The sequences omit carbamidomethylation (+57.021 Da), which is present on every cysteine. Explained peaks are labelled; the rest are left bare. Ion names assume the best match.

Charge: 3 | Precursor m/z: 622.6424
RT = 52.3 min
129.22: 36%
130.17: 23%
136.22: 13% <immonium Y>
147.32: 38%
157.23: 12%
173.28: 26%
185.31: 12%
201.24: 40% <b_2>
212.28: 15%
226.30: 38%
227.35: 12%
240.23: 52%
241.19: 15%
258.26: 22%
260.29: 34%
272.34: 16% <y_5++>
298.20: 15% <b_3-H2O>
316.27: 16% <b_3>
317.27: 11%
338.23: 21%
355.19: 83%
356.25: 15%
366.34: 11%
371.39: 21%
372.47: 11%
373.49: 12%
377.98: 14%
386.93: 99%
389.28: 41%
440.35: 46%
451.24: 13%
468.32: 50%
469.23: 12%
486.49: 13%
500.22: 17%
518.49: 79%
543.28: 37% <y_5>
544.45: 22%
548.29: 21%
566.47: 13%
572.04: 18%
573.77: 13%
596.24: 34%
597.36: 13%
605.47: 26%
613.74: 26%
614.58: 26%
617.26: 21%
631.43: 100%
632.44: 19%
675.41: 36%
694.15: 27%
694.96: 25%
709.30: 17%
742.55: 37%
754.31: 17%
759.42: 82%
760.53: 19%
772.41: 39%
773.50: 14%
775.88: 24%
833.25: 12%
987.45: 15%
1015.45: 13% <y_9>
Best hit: LSDYFPKPYPN(+0.98)PEAAR
Confidence: 0.75
Not ruled out: anything else - 0.25

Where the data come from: Biological source: Mus musculus. Sample details: material: retina; genotype: RhoP23H/WT heterozygous; health: retinitis pigmentosa model (autosomal dominant). Digest: trypsin. Precursors were fragmented using HCD; instrument: Orbitrap Fusion Lumos. Fragments were measured at unit resolution, so match them within 0.5 m/z.